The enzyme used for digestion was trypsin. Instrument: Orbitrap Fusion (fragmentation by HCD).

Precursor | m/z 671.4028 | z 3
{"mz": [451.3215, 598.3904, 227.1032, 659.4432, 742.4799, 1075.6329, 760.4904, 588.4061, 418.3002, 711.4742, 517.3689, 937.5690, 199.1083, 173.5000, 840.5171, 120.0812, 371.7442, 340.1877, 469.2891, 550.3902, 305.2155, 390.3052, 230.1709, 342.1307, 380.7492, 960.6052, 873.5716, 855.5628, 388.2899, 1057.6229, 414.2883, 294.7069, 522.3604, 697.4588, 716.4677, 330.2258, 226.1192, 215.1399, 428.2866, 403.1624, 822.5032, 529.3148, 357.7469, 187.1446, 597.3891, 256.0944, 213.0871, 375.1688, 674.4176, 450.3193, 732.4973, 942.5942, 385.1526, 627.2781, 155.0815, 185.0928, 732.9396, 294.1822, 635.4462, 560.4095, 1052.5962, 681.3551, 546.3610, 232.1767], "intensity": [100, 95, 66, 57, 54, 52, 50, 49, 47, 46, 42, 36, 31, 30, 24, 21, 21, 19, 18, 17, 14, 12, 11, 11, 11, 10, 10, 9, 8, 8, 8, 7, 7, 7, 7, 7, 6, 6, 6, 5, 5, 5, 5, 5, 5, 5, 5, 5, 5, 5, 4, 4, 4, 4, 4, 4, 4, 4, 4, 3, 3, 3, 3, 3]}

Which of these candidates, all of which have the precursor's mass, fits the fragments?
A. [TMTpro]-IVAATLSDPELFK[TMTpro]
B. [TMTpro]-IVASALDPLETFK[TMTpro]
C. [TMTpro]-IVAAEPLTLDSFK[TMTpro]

It is A, [TMTpro]-IVAATLSDPELFK[TMTpro].

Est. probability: 0.99
Peak annotations: 120.0812 is imm. F, 185.0928 is internal DP-CO, 187.1446 is internal TL-CO, 199.1083 is internal PE-CO, 213.0871 is internal DP, 215.1399 is internal TL, 227.1032 is internal PE, 305.2155 is whole tag, 340.1877 is internal PEL, 342.1307 is internal DPE, 390.3052 is a1+, 418.3002 is b1+, 451.3215 is y1+, 469.2891 is y5++, 517.3689 is b2+, 560.4095 is a3+, 588.4061 is b3+, 598.3904 is y2+, 659.4432 is b4+, 711.4742 is y3+, 732.4973 is a5+, 742.4799 is b5-H2O+, 760.4904 is b5+, 822.5032 is y4-H2O+, 840.5171 is y4+, 855.5628 is b6-H2O+, 873.5716 is b6+, 937.5690 is y5+, 942.5942 is b7-H2O+, 960.6052 is b7+, 1052.5962 is y6+, 1057.6229 is b8-H2O+, 1075.6329 is b8+